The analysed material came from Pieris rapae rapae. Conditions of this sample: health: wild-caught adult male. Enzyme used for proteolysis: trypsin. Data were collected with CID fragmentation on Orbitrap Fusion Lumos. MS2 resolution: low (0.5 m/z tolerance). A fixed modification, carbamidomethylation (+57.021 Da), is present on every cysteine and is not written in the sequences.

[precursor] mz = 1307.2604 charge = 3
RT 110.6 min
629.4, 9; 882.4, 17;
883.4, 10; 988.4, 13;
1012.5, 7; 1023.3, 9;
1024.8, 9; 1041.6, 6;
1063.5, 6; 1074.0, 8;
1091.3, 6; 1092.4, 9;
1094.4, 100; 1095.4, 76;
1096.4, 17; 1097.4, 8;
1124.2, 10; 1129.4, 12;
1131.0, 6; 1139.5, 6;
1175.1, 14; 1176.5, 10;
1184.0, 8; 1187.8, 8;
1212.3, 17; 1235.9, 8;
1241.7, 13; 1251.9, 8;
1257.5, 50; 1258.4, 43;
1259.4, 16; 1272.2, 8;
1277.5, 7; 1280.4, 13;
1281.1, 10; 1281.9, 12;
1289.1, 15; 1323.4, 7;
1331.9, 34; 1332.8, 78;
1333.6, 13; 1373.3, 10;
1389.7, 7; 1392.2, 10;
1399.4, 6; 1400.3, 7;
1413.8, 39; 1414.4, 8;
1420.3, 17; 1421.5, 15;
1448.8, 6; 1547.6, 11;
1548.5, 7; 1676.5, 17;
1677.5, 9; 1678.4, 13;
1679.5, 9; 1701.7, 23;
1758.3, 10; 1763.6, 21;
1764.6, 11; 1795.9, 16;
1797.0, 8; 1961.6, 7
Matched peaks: 629.4 y11^2+, 882.4 y8, 883.4 y8 M+1, 1012.5 b8, 1094.4 y10, 1095.4 y10 M+1, 1257.5 y11, 1258.4 y11 M+1, 1331.9 b22^2+, 1373.3 y24^2+, 1413.8 b23^2+, 1547.6 b12, 1676.5 b13, 1677.5 b13 M+1, 1701.7 y29^2+, 1758.3 y30^2+, 1763.6 b14, 1764.6 b14 M+1
Possible peptides:
  EYLLACDFYEDQESPVADLLQYYPDPDPEISPK, good, 90%
Modifications: only the fixed ones
Molecular formula: C178H255N37O61S
Stretches of unproven order: E1-L3, A5-F8, E10-Q12, P15-Y22, P24-D25, P26-K33